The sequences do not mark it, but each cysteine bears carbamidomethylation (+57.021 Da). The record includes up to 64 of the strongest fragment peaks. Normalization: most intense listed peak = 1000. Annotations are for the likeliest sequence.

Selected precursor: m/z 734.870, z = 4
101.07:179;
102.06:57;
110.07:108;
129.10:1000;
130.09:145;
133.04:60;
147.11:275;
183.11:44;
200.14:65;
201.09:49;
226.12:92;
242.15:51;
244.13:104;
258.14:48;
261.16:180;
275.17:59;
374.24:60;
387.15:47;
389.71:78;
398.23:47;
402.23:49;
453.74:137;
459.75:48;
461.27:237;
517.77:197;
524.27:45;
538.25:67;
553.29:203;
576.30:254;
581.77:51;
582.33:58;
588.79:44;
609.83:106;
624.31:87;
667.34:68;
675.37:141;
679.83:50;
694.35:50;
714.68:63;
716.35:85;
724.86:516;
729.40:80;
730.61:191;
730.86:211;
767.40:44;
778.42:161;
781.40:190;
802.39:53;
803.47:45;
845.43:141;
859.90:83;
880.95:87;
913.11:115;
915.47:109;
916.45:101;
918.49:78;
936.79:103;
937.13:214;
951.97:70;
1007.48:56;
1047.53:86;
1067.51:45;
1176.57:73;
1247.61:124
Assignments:
* 147.11 = y1
* 261.16 = y2
* 374.24 = y3
* 461.27 = y4
* 576.30 = y5
* 675.37 = y6
* 803.47 = y7
* 402.23 = y7^2
* 918.49 = y8
* 459.75 = y8^2
* 1047.53 = y9
* 524.27 = y9^2
* 1176.57 = y10
* 588.79 = y10^2
* 1247.61 = y11
* 624.31 = y11^2
* 802.39 = y14^2
* 859.90 = y15^2
* 916.45 = y16^2
* 951.97 = y17^2
* 913.11 = y24^3
* 936.79 = y25^3
* 200.14 = b2
* 778.42 = b7
* 389.71 = b7^2
* 453.74 = b8^2
* 517.77 = b9^2
* 553.29 = b10^2
* 609.83 = b11^2
* 667.34 = b12^2
* 724.86 = b13^2
* 781.40 = b14^2
* 845.43 = b15^2
* 880.95 = b16^2
* 1067.51 = b19^2
* 129.10 = y1-18
* 130.09 = y1-17
* 244.13 = y2-17
* 679.83 = y12-17^2
* 1007.48 = y18-17^2
* 183.11 = b2-17
* 716.35 = b13-17^2
* 730.61 = precursor-17^4
* 201.09 = int(EA)
* 242.15 = int(LQ)
* 101.07 = immonium Q
* 102.06 = immonium E
* 110.07 = immonium H
* 730.86 = precursor-17^4 isotope
* 937.13 = y25^3 isotope
Proposed sequence: KALQEAHQQALDDLQAEEDKVN[+0.9840]SLNK
Match confidence: 0.99
Modified residues: deamidation on N22 | Chemical formula: C123H202N36O47 | Share of listed intensity explained: 89% | Bonds covered: 21 of 25 | Taxon: Homo sapiens | Measured neutral mass: 2935.451 Da

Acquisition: The sample was prepared from Homo sapiens. Sample conditions: method: strong cation exchange fractionation; extract: strong cation exchange peptide fraction; fraction: SCX fraction X. The proteins had been digested by trypsin. Fragmentation type: HCD.